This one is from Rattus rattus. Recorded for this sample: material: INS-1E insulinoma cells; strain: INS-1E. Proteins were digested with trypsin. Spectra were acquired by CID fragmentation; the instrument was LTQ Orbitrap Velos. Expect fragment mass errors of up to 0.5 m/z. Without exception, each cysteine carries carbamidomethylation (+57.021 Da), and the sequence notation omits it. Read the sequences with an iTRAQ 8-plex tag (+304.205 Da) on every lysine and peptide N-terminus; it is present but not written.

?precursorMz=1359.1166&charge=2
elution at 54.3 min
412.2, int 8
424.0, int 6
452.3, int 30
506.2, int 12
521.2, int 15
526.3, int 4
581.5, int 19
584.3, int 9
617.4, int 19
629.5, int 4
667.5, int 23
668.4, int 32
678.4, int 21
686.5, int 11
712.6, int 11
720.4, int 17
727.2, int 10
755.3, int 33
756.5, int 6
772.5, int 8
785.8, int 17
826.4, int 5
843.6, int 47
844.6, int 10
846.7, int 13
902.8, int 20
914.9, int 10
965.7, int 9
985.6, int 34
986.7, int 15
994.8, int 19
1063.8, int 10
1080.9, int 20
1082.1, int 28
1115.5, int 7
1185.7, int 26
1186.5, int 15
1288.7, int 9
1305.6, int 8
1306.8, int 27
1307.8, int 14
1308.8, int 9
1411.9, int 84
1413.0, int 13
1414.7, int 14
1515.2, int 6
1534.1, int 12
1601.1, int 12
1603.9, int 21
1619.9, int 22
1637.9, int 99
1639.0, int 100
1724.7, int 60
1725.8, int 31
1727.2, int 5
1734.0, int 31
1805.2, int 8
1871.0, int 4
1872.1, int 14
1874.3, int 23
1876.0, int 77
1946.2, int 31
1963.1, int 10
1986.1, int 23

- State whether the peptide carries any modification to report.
  The answer is no.

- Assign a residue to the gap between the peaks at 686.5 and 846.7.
  The peaks are 160.2 apart, matching cysteine (C) with carbamidomethylation with residue mass 160.0.

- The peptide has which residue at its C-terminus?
  Arginine [R].

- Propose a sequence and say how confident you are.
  {"FSFCFSPEPEAEAAAGPGPCER": 0.99}

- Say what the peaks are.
  452.3  b1
686.5  b3
772.5  y7
826.4  y8-NH3
843.6  y8
844.6  y8 iso1
846.7  b4
965.7  a5
985.6  y10
986.7  y10 iso1
1185.7  y12
1288.7  b8-H2O
1306.8  b8
1307.8  b8 iso1
1411.9  y14
1413.0  y14 iso1
1603.9  b11
1619.9  y16-H2O
1637.9  y16
1639.0  y16 iso1
1724.7  y17
1725.8  y17 iso1
1872.1  y18
1946.2  b15